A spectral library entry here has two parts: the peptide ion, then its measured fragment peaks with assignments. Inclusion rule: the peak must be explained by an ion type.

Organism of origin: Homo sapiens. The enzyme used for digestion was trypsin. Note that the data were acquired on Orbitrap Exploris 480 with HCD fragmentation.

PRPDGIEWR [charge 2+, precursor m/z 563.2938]
158.092:15 (y1-NH3)
159.091:24 (imm. W)
175.119:76 (y1)
213.086:14 (PD internal)
237.135:25 (b2-NH3)
254.161:71 (b2)
344.172:14 (y2-NH3)
361.197:83 (y2)
466.236:44 (b4)
554.780:14 (prec-NH3++)
660.345:56 (y5)
737.392:21 (a7)
765.387:74 (b7)
872.423:100 (y7)
Confidence: very high

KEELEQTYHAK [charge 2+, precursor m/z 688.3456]
129.102:100 (y1-H2O)
130.086:7 (y1-NH3)
136.076:10 (imm. Y)
147.113:15 (y1)
209.103:14 (HA internal)
218.150:33 (y2)
240.134:31 (b2-H2O)
258.145:13 (b2)
355.209:34 (y3)
369.177:7 (b3-H2O)
387.188:10 (b3)
472.275:7 (a4)
500.269:7 (b4)
518.271:14 (y4)
579.775:21 (b9++)
615.291:12 (b10++)
619.319:17 (y5)
624.297:10 (y10++)
679.337:11 (prec-H2O++)
679.834:20 (prec-NH3++)
747.378:17 (y6)
858.416:16 (b7)
876.422:33 (y7)
989.505:29 (y8)
1003.471:10 (b8-H2O)
1021.482:32 (b8)
1100.530:9 (y9-H2O)
1101.510:9 (y9-NH3)
1118.548:43 (y9)
1158.545:11 (b9)
1229.578:13 (b10)
1247.589:46 (y10)
Confidence: very high